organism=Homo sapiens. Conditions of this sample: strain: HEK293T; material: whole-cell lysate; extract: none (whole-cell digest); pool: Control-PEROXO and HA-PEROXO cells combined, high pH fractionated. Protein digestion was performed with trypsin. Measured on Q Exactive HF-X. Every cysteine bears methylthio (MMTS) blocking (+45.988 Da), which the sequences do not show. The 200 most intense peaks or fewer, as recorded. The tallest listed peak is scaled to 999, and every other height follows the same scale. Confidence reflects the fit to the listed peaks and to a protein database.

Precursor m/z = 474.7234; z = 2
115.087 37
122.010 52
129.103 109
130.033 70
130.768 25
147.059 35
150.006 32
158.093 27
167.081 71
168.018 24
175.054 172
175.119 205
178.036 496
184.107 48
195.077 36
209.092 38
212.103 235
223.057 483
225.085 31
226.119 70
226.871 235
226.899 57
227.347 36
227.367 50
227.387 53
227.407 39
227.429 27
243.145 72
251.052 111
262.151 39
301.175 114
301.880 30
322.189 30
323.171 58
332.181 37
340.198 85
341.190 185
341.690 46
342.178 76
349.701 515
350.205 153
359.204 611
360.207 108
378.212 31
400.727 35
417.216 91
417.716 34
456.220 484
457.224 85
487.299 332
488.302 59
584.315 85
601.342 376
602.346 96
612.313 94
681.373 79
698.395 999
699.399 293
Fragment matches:
a1 122.010
y1-NH3 158.093
y1 175.119
PN-CO internal 184.107
PN internal 212.103
a2 223.057
NK internal 243.145
b2 251.052
y2 262.151
y5++ 301.175
PNK internal 340.198
y3-H2O 341.190
y3-NH3 342.178
y6++ 349.701
y6++ M+1 350.205
y3 359.204
y3 M+1 360.207
y4 487.299
y4 M+1 488.302
y5-NH3 584.315
y5 601.342
y5 M+1 602.346
y6-NH3 681.373
y6 698.395
y6 M+1 699.399
Candidates:
1) CTPNKPSR (confident)
Calculated monoisotopic mass: 947.4317 Da | Precursor mass error: +0.6 ppm | Peptide ends: one end was not made by the enzyme